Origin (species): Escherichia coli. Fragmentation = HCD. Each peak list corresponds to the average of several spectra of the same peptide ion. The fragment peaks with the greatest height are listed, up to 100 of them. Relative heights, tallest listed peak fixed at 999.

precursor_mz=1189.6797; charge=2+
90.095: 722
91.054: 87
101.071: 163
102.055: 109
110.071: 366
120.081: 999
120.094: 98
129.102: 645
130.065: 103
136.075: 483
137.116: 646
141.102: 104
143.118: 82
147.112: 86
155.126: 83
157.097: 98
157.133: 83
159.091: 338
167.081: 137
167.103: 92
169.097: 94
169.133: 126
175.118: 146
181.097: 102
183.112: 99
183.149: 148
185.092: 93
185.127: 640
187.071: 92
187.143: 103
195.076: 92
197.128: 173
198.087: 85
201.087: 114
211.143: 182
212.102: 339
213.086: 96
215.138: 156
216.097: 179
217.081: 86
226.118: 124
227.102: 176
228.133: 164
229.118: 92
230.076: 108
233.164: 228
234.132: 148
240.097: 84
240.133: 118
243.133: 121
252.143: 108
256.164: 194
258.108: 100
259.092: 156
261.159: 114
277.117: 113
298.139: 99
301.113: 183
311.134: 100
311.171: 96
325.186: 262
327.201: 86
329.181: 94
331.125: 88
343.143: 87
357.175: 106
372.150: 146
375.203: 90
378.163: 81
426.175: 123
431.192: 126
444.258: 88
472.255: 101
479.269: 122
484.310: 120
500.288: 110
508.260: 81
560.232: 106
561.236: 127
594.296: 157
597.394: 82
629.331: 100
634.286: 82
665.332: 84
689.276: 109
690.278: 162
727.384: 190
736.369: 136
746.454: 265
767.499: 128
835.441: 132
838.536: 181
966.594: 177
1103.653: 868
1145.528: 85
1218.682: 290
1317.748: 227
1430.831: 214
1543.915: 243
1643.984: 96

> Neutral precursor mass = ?
Neutral mass = 2 × (m/z − 1.00728) = 2377.345 Da.

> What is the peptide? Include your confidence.
LDK(+8)NDAAVLLVDHQAGLLSLVR(+10)
Reliability: 0.99
Could also be: nothing close

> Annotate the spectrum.
imm. Q	101.071
imm. H	110.071
y1	185.127
b2	229.118
internal DAA	258.108
internal NDA	301.113
internal DAAV	357.175
internal NDAA	372.150
b4	479.269
y4	484.310
b5	594.296
y5	597.394
b6	665.332
b7	736.369
y7	767.499
b8	835.441
y8	838.536
y9	966.594
y10	1103.653
y11	1218.682
y12	1317.748
y13	1430.831
y14	1543.915